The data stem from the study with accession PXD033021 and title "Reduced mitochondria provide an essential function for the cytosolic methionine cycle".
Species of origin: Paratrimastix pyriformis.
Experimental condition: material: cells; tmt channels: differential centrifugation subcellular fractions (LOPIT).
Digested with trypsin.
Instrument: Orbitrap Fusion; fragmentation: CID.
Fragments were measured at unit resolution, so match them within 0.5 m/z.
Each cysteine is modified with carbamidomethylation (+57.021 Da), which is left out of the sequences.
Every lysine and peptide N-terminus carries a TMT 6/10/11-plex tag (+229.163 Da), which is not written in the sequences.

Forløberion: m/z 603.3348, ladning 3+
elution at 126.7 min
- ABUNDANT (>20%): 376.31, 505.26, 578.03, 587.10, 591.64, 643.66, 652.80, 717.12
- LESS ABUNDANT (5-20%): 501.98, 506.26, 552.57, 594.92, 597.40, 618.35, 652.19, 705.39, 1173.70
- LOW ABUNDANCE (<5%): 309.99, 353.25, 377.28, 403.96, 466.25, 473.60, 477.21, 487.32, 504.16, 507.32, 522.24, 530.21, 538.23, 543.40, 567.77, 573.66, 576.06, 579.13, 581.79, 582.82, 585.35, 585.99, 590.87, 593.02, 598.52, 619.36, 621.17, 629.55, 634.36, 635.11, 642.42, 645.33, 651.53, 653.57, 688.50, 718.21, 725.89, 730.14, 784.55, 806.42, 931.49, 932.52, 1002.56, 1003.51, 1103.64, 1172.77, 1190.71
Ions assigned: 376.31 (y1); 377.28 (y1 13C); 403.96 (y5++); 466.25 (b5++); 487.32 (y2-H2O); 505.26 (y2); 543.40 (b7-H2O++); 552.57 (b7++); 587.10 (b8-H2O++); 597.40 (parent-H2O+++); 618.35 (y3); 619.36 (y3 13C); 652.80 (b9++); 705.39 (y4); 717.12 (b10++); 806.42 (y5); 931.49 (b5); 932.52 (b5 13C); 1002.56 (b6); 1003.51 (b6 13C)
Assignment: YIDYFATSIEK
P(correct): 0.99
Modified residues: only the fixed ones | Formula: C80[13C]8H132N14[15N]2O24 | Precursor mass error: +0.9 ppm | Intensity explained: 49% | Bonds covered: 6 of 10 | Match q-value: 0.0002 | Order taken from the database: Y1-F5